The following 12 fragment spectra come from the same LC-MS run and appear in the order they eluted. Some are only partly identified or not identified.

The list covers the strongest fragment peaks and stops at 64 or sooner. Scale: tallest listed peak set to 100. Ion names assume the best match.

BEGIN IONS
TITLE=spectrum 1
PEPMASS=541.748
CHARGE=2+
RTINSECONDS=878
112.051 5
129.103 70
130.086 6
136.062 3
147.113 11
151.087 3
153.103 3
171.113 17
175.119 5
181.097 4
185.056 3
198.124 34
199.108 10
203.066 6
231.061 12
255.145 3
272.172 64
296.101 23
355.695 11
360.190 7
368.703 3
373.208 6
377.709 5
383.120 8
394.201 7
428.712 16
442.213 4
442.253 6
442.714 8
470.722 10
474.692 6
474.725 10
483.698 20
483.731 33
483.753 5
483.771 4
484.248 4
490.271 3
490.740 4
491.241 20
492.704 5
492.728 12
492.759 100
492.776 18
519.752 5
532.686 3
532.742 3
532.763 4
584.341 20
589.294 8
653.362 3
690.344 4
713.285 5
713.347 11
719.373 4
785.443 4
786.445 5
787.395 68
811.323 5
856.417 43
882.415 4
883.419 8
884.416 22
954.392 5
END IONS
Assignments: y1 = 175.119 | y2 = 272.172 | y5 = 589.294 | y6 = 690.344 | y7 = 787.395 | y7++ = 394.201 | y8 = 954.392 | b2 = 296.101 | b7 = 811.323 | y2-NH3 = 255.145 | y4-H2O = 484.248 | y8-H3PO4 = 856.417 | y8-H3PO4++ = 428.712 | b2-H3PO4 = 198.124 | b7-H3PO4 = 713.347 | prec-H3PO4++ = 492.759 | prec-H2O++ = 532.742 | internal PT-CO = 171.113 | internal PT-H2O = 181.097 | internal PT = 199.108
Matches:
* KS(ph)PTSTEPR (99%)
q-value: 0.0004 | Peptide ends: one end was not made by the enzyme

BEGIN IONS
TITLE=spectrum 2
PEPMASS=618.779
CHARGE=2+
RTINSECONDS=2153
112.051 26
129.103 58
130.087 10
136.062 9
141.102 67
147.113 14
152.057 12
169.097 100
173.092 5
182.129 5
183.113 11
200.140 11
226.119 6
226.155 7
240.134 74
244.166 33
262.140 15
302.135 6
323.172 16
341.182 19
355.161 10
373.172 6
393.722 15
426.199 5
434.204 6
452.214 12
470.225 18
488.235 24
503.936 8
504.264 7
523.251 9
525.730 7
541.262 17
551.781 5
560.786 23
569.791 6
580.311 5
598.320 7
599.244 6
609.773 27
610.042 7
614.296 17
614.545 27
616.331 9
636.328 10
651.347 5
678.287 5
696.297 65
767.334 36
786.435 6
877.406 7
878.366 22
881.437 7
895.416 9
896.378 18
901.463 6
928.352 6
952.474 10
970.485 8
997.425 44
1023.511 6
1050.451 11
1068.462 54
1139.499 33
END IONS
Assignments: y1 = 147.113 | y2 = 244.166 | y5 = 599.244 | y6 = 696.297 | y7 = 767.334 | y8 = 896.378 | y9 = 997.425 | y10 = 1068.462 | y11 = 1139.499 | b2 = 169.097 | b3 = 240.134 | b4 = 341.182 | b5 = 470.225 | b6 = 541.262 | y1-H2O = 129.103 | y1-NH3 = 130.087 | y2-H2O = 226.155 | y6-H3PO4 = 598.320 | y6-H2O = 678.287 | y8-H2O = 878.366 | y10-H3PO4 = 970.485 | y10-H2O = 1050.451 | y10-H2O++ = 525.730 | b4-H2O = 323.172 | b5-H2O = 452.214 | b6-H2O = 523.251 | b10-H3PO4 = 895.416 | a2 = 141.102 | prec-H3PO4++ = 569.791 | prec-H2O++ = 609.773 | internal AT = 173.092 | internal ATE = 302.135 | internal AATE = 373.172
Matches:
* PAATEAPSST(ph)PK (50%)
* PAATEAPSS(ph)TPK (35%)
* PAATEAPS(ph)STPK (10%)
The site of the modification is ambiguous.

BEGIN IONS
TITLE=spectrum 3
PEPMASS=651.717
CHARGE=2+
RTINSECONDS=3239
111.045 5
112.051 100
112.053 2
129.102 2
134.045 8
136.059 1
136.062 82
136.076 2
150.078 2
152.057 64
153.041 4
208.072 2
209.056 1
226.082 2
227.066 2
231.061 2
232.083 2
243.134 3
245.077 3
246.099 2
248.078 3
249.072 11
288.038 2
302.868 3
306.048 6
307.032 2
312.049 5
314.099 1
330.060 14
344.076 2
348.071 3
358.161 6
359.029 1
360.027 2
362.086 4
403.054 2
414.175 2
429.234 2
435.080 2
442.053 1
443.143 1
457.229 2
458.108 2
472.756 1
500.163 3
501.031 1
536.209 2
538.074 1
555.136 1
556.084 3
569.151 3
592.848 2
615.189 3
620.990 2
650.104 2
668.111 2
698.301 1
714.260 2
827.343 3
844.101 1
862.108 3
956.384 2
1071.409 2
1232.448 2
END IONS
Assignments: y1 = 134.045 | y2 = 249.072 | b2 = 243.134 | b3 = 358.161 | b4 = 457.229 | y2-H2O = 231.061 | b7-H3PO4 = 698.301 | b8-H3PO4 = 827.343 | b9-H3PO4 = 956.384 | b10-H3PO4 = 1071.409 | a4 = 429.234
Matches:
* IEDVGS(ph)DEEDD (90%)
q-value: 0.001 | Peptide ends: one end was not made by the enzyme

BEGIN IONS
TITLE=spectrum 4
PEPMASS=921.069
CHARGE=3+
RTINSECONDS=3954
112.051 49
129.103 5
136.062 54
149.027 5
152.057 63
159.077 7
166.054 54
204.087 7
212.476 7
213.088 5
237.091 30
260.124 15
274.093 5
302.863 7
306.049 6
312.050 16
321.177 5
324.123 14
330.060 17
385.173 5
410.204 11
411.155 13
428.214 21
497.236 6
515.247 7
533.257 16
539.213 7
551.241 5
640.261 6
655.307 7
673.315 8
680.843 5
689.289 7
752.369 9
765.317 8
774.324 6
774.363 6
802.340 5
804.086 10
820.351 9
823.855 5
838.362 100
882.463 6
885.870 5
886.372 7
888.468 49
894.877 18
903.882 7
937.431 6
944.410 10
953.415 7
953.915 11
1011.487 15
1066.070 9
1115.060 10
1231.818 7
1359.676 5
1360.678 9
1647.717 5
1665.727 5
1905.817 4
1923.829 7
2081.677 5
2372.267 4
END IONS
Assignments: y1 = 166.054 | y2 = 237.091 | y3 = 324.123 | y4 = 411.155 | y5 = 539.213 | y6 = 640.261 | y8 = 838.362 | y9 = 937.431 | b2 = 159.077 | b3 = 260.124 | b5 = 428.214 | b19 = 1923.829 | y8-CH4SO = 774.363 | y8-H2O = 820.351 | b5-H2O = 410.204 | b11-H3PO4 = 1011.487 | b18-H2O++ = 903.882 | b19-H2O = 1905.817 | b19-H2O++ = 953.415 | b19-NH3++ = 953.915 | internal PATD = 385.173 | internal PTTQS = 515.247
Matches:
* SATPATDGRAT(ph)PATEESTVPTTQSSAM(ox) (60%)
* SATPATDGRATPATEES(ph)TVPTTQSSAM(ox) (15%)
* SATPATDGRATPAT(ph)EESTVPTTQSSAM(ox) (10%)
The site of the modification is ambiguous.

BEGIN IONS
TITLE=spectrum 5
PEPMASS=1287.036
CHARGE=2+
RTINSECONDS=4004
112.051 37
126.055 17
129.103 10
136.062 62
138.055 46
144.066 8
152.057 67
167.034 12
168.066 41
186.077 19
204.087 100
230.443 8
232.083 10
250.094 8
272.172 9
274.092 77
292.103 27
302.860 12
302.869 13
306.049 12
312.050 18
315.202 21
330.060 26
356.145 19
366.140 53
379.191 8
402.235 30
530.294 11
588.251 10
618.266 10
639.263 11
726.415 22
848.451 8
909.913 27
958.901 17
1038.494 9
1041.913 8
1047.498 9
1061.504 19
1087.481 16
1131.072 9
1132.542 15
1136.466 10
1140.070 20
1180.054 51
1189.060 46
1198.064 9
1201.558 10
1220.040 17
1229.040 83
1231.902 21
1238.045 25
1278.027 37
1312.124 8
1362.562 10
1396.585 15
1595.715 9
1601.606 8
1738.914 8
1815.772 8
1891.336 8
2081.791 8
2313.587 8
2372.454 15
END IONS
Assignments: y3 = 315.202 | y4 = 402.235 | y5 = 530.294 | y7 = 726.415 | y10 = 1061.504 | y11 = 1132.542 | y15 = 1595.715 | y18++ = 958.901 | y21++ = 1136.466 | y1-H2O = 129.103 | y12-H3PO4 = 1201.558 | y18-H3PO4++ = 909.913 | y21-H3PO4++ = 1087.481 | b6-H2O = 639.263 | prec-H3PO4++ = 1238.045 | prec-H2O++ = 1278.027
Matches:
* ETAPEEPGS(ph)PAKS(ph)APAS(ph)PVQSPAK (85%)

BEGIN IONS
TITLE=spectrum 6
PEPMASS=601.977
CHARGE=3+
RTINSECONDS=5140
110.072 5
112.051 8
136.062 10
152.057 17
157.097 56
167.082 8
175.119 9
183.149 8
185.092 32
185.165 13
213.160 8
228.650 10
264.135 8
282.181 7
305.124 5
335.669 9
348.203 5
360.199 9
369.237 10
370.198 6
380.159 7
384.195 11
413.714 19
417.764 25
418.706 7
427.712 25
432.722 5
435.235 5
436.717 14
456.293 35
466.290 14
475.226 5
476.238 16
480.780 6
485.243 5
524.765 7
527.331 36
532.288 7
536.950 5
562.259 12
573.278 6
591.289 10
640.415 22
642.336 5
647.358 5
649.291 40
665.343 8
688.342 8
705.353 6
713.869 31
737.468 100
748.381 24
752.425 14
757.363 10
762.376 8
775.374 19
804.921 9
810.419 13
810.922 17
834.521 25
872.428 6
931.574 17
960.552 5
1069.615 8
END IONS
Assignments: y1 = 175.119 | y4 = 456.293 | y4++ = 228.650 | y5 = 527.331 | y6 = 640.415 | y7 = 737.468 | y7++ = 369.237 | y8 = 834.521 | y8++ = 417.764 | y9 = 931.574 | y9++ = 466.290 | y13++ = 705.353 | y15++ = 810.419 | b2 = 185.092 | b5 = 532.288 | b2-H2O = 167.082 | b3-H2O = 264.135 | b7-H2O = 688.342 | b8-H3PO4 = 775.374 | b9-H3PO4 = 872.428 | b9-H3PO4++ = 436.717 | b10-H3PO4++ = 485.243 | a2 = 157.097 | internal PIA = 282.181 | internal PIH = 348.203 | internal PIHS = 435.235 | H immonium = 110.072 | y15++ M+1 = 810.922
Matches:
* SPPIHSSS(ph)PPPIAPLAR (55%)
* SPPIHS(ph)SSPPPIAPLAR (25%)
* SPPIHSS(ph)SPPPIAPLAR (15%)
The site of the modification is ambiguous.

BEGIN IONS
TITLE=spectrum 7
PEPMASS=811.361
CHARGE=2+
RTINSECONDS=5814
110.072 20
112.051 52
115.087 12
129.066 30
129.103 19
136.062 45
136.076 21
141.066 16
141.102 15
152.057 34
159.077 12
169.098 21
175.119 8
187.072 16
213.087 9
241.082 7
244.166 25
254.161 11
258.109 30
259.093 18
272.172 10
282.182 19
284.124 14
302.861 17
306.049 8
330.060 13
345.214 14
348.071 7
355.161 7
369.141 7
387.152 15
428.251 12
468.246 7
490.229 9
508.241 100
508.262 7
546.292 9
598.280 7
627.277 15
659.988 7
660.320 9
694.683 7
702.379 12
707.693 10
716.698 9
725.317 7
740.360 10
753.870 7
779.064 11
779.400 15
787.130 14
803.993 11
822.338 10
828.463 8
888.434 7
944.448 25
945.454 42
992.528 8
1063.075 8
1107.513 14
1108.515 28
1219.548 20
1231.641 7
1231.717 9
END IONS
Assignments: y3 = 345.214 | y5 = 627.277 | y6 = 740.360 | y8 = 944.448 | y9 = 1107.513 | b2 = 129.066 | b3 = 258.109 | b4 = 387.152 | y1-H2O = 129.103 | y4-H3PO4 = 428.251 | b4-H2O = 369.141 | Y immonium = 136.076
Matches:
* GAEEQYGFLTT(ph)PTK (90%)
* GAEEQYGFLT(ph)TPTK (5%)
The site of the modification is ambiguous.
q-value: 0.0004 | Peptide ends: one end was not made by the enzyme

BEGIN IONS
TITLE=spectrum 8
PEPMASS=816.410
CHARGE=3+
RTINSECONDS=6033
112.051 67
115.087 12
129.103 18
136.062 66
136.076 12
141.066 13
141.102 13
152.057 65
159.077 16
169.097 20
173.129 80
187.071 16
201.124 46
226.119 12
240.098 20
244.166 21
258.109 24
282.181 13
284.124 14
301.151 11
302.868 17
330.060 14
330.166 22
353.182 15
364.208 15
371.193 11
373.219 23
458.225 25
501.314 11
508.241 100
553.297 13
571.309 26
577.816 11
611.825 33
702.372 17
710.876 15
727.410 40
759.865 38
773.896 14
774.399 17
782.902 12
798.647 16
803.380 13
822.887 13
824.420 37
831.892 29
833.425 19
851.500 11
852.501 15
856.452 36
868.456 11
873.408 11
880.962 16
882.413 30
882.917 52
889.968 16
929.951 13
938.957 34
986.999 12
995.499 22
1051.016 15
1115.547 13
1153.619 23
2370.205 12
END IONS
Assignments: y3 = 373.219 | y4 = 501.314 | y6 = 727.410 | y6++ = 364.208 | y7 = 856.452 | y10 = 1153.619 | y13++ = 759.865 | y14++ = 803.380 | y15++ = 831.892 | y16++ = 882.413 | y17++ = 938.957 | y18++ = 995.499 | b2 = 201.124 | b3 = 330.166 | b4 = 458.225 | b5 = 571.309 | y11-H3PO4++ = 611.825 | y13-H3PO4++ = 710.876 | y15-H3PO4++ = 782.902 | y15-H2O++ = 822.887 | y16-H3PO4++ = 833.425 | y16-H2O++ = 873.408 | y17-H3PO4++ = 889.968 | y17-H2O++ = 929.951 | y19-NH3++ = 1051.016 | b5-H2O = 553.297 | a2 = 173.129 | internal TG-H2O = 141.066 | internal TG = 159.077 | internal EQ-H2O = 240.098 | internal EQ = 258.109 | internal EQL-H2O = 353.182 | internal EQL = 371.193 | y16++ M+1 = 882.917
Matches:
* TVEQLLTGSPTS(ph)PTVEPEKPTR (98%)
Peptide ends: one end was not made by the enzyme

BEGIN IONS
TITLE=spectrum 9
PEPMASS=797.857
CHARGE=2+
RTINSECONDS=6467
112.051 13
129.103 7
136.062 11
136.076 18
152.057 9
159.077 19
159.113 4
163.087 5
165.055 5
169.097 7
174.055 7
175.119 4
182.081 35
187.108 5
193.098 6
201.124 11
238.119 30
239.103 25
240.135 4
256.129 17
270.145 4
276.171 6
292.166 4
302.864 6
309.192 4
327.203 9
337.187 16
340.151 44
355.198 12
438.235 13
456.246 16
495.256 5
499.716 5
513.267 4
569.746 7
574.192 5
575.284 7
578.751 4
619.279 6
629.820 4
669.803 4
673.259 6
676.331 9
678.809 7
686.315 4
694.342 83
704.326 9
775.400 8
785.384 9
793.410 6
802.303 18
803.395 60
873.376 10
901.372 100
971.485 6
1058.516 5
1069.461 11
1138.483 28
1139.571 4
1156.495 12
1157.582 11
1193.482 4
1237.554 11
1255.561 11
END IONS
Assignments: y1 = 182.081 | y2 = 239.103 | y3 = 340.151 | y7 = 694.342 | y8 = 793.410 | b2 = 292.166 | b4 = 574.192 | b5 = 673.259 | b6 = 802.303 | b7 = 901.372 | b8++ = 499.716 | b9 = 1069.461 | b10 = 1156.495 | b10++ = 578.751 | b11 = 1255.561 | b12++ = 678.809 | y7-H2O = 676.331 | y8-H2O = 775.400 | b5-H3PO4 = 575.284 | b6-H3PO4 = 704.326 | b7-H3PO4 = 803.395 | b9-H3PO4 = 971.485 | b10-H3PO4 = 1058.516 | b10-H2O = 1138.483 | b10-H2O++ = 569.746 | b11-H3PO4 = 1157.582 | b11-H2O = 1237.554 | b11-H2O++ = 619.279 | b12-H3PO4++ = 629.820 | b12-H2O++ = 669.803 | a7 = 873.376 | internal AS = 159.077 | internal SV-CO = 159.113 | internal PA = 169.097 | internal SV = 187.108 | internal VT = 201.124 | internal PAS-H2O = 238.119 | internal PAS = 256.129 | internal VPAS = 355.198 | internal PASVT = 456.246 | internal PASVTG = 513.267 | Y immonium = 136.076
Matches:
* KYS(ph)DVEVPASVTGY (99%)
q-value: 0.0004 | Peptide ends: one end was not made by the enzyme

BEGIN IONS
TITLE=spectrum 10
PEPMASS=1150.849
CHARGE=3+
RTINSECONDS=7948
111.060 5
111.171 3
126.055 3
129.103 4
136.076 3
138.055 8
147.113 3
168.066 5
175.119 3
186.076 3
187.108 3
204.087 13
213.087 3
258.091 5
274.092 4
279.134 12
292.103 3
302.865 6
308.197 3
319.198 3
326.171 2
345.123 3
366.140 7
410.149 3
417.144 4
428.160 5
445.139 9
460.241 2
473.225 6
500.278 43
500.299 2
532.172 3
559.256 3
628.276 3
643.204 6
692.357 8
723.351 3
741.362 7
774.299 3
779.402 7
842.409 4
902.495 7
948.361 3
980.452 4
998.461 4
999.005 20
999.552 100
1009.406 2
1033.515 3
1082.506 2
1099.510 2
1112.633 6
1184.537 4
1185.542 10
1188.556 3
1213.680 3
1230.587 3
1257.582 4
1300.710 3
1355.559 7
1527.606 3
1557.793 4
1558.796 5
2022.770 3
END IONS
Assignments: y1 = 147.113 | y3 = 319.198 | y7 = 692.357 | y9 = 902.495 | y10 = 999.552 | y10++ = 500.278 | y11 = 1112.633 | y12 = 1213.680 | y13 = 1300.710 | y15 = 1557.793 | y15++ = 779.402 | y20++ = 999.005 | y21++ = 1082.506 | y1-H2O = 129.103 | y4-NH3++ = 187.108 | y21-H3PO4++ = 1033.515 | b6-H3PO4 = 628.276 | b7-H3PO4 = 741.362 | b8-H3PO4 = 842.409 | b9-H2O = 1009.406 | b12-H3PO4 = 1188.556 | b13-H3PO4 = 1355.559 | internal PC(cam) = 258.091 | internal LPP = 308.197 | internal PC(cam)S = 345.123 | internal PC(cam)STL = 559.256 | y15 M+1 = 1558.796
Matches:
* IS(ph)PC(cam)STLTSSTAS(ph)PPASSPC(cam)STLPPISTNATAK selected as M+1 (60%)
* ISPC(cam)S(ph)TLTSSTAS(ph)PPASSPC(cam)STLPPISTNATAK selected as M+1 (15%)
* ISPC(cam)ST(ph)LTSSTAS(ph)PPASSPC(cam)STLPPISTNATAK selected as M+1 (5%)
The site of the modification is ambiguous.

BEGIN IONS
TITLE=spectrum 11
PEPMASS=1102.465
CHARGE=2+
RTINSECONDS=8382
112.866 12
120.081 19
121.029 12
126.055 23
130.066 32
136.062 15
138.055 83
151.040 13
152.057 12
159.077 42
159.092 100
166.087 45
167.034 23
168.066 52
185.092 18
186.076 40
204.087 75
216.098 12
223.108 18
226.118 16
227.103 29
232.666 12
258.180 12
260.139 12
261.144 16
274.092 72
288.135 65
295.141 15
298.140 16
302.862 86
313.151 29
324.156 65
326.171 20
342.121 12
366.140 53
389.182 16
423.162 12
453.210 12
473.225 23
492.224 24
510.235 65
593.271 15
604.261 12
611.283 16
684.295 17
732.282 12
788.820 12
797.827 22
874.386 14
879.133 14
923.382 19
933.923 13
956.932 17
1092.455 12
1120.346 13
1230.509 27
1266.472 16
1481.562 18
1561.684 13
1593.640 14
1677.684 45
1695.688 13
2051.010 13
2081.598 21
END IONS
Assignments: y1 = 166.087 | y2 = 223.108 | y3 = 324.156 | y4 = 510.235 | y5 = 611.283 | b2 = 159.077 | b15 = 1593.640 | y4-H2O = 492.224 | y5-H2O = 593.271 | b5-H2O = 453.210 | b8-H3PO4 = 684.295 | internal PSQ-H2O = 295.141 | internal PSQ = 313.151 | internal TWT = 389.182 | F immonium = 120.081 | W immonium = 159.092
Matches:
* ASPSQGSS(ph)PQEESQLTWTGF (65%)
* ASPSQGS(ph)SPQEESQLTWTGF (15%)
* ASPSQGSSPQEES(ph)QLTWTGF (10%)
The site of the modification is ambiguous.

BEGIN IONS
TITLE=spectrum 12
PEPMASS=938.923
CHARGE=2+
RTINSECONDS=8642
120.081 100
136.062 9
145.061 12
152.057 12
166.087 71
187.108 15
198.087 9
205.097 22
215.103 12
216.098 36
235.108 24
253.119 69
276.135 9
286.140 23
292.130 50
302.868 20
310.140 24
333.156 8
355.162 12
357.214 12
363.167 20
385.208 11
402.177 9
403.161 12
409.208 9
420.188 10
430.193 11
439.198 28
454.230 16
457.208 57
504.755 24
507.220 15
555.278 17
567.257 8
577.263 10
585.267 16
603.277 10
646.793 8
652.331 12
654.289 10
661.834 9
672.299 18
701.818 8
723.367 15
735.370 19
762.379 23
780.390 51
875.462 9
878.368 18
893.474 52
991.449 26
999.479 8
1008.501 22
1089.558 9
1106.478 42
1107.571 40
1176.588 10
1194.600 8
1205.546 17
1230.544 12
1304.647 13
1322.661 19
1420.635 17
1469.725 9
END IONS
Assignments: y1 = 166.087 | y2 = 253.119 | y3 = 310.140 | y4 = 457.208 | y5 = 585.267 | y6 = 672.299 | y9 = 999.479 | b3 = 286.140 | b4 = 385.208 | b8 = 878.368 | b9 = 991.449 | b10 = 1106.478 | b11 = 1205.546 | b13 = 1420.635 | y2-H2O = 235.108 | y3-H2O = 292.130 | y4-H2O = 439.198 | y5-H2O = 567.257 | y6-H2O = 654.289 | b5-H3PO4 = 454.230 | b7-H3PO4 = 652.331 | b8-H3PO4 = 780.390 | b9-H3PO4 = 893.474 | b10-H3PO4 = 1008.501 | b11-H3PO4 = 1107.571 | b12-H3PO4 = 1194.600 | b13-H3PO4 = 1322.661 | b14-H3PO4 = 1469.725 | a4 = 357.214 | internal GS = 145.061 | internal VS = 187.108 | internal SQ-H2O = 198.087 | internal FG = 205.097 | internal DV = 215.103 | internal SQ = 216.098 | internal QF = 276.135 | internal QFG = 333.156 | internal SQF = 363.167 | internal SQFG = 420.188 | internal DVSQ = 430.193 | internal PTQID = 555.278 | F immonium = 120.081
Matches:
* LGDVS(ph)PTQIDVSQFGSF (95%)
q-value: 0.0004 | Peptide ends: one end was not made by the enzyme

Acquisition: Species: Homo sapiens. Sample conditions: material: brain tissue, entorhinal cortex; clinical group: Alzheimer's disease (Braak stage III-IV); extract: Fe(III)-IMAC phosphopeptide enrichment. Enzyme: trypsin. Tandem mass spectra were obtained on Q Exactive HF by means of HCD fragmentation.